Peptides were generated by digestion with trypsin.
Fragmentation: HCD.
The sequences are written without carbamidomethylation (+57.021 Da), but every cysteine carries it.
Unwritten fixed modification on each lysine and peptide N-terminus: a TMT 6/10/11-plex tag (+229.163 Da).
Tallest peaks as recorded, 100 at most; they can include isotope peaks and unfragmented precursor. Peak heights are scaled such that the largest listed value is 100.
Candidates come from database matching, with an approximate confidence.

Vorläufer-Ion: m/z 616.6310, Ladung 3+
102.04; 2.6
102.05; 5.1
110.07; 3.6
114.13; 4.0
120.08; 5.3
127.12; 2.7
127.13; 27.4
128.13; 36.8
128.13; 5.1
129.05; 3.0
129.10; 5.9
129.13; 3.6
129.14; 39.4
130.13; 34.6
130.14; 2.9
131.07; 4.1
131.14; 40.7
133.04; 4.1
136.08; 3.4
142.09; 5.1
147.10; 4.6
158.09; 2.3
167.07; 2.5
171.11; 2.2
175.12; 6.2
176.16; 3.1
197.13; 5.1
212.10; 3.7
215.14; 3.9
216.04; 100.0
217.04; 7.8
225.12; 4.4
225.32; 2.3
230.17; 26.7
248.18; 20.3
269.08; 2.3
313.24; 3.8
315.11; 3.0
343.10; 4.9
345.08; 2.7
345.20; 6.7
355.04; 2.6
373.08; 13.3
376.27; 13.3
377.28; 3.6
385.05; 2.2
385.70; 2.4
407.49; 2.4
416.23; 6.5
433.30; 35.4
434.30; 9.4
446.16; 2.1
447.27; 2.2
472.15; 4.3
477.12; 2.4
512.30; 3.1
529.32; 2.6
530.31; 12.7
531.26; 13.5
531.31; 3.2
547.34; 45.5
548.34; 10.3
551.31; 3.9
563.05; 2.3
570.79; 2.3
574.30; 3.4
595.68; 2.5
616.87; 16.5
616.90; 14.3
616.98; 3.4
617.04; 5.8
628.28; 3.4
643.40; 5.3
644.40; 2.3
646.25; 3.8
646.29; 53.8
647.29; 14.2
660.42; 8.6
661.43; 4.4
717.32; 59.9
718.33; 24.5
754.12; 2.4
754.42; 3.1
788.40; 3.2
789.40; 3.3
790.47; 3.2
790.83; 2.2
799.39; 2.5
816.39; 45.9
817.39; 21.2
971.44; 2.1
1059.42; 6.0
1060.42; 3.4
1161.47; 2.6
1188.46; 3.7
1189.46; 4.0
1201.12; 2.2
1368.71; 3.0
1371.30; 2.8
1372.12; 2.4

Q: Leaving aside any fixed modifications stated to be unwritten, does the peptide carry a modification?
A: Yes, modified as follows: phosphorylation on Y7.

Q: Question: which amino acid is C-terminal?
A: Lysine [K].

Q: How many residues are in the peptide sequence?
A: 12 residues.

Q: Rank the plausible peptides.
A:
1. DADDAVY(ph)ELNGK, probability 99%

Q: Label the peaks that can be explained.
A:
102.05 Imm-E
127.12 reporter ion
127.13 reporter ion
128.13 reporter ion
128.13 reporter ion
129.13 reporter ion
129.14 reporter ion
130.13 reporter ion
130.14 reporter ion
131.14 reporter ion
136.08 Imm-Y
171.11 internal AV
216.04 Imm-Y(ph)
217.04 Imm-Y(ph) 13C
230.17 tag ion
315.11 internal VY(ph)-CO
343.10 internal VY(ph)
345.08 internal Y(ph)E-CO
345.20 b1
373.08 internal Y(ph)E
376.27 y1
377.28 y1 13C
416.23 b2
433.30 y2
434.30 y2 13C
472.15 internal VY(ph)E
530.31 y3-NH3
531.26 b3
531.31 y3-NH3 13C
547.34 y3
548.34 y3 13C
628.28 b4-H2O
643.40 y4-NH3
644.40 y4-NH3 13C
646.29 b4
647.29 b4 13C
660.42 y4
661.43 y4 13C
717.32 b5
718.33 b5 13C
788.40 a6
789.40 a6 13C
816.39 b6
817.39 b6 13C
1059.42 b7
1060.42 b7 13C
1188.46 b8
1189.46 b8 13C

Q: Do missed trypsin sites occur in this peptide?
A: No.

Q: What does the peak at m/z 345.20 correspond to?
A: m/z 345.20 corresponds to b1, i.e. the first residue (D), charge 1+.